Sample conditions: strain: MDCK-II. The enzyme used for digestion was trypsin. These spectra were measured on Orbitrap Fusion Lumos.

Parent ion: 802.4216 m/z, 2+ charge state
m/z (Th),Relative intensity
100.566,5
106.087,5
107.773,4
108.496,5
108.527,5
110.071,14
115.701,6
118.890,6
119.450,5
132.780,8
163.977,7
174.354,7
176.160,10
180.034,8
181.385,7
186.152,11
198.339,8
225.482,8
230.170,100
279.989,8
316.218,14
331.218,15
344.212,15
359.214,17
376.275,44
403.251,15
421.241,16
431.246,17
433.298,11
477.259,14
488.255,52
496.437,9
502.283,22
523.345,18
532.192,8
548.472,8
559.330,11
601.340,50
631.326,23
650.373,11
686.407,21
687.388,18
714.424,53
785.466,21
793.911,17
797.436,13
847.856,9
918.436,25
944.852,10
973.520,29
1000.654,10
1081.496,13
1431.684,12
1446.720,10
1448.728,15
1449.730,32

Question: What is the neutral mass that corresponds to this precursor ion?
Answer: 1602.829 Da, i.e. (m/z − 1.00728) × 2.

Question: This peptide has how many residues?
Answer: Peptide length = 10 residues.

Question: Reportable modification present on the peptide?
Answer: Yes, list a TMT 6/10/11-plex tag on the N-terminus and a TMT 6/10/11-plex tag on K10.

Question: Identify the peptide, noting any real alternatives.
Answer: [+229.1629]-NSAEGTEYFK[+229.1629] (secure)

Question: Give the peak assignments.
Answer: 230.170 = whole tag, 316.218 = a1, 344.212 = b1, 376.275 = y1, 403.251 = a2, 431.246 = b2, 502.283 = b3, 523.345 = y2, 631.326 = b4, 686.407 = y3, 793.911 = precursor-NH3²⁺, 797.436 = y4-H2O, 918.436 = b7, 973.520 = y6, 1081.496 = b8

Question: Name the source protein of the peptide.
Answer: WASH complex subunit 4 (WASHC4, A0A8C0PXD2), residues 984 to 993.

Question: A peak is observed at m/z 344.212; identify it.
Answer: Peak at m/z 344.212, assigned b1: the first residue (N), charge 1+.

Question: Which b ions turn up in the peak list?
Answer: b1, b2, b3, b4, b7 and b8.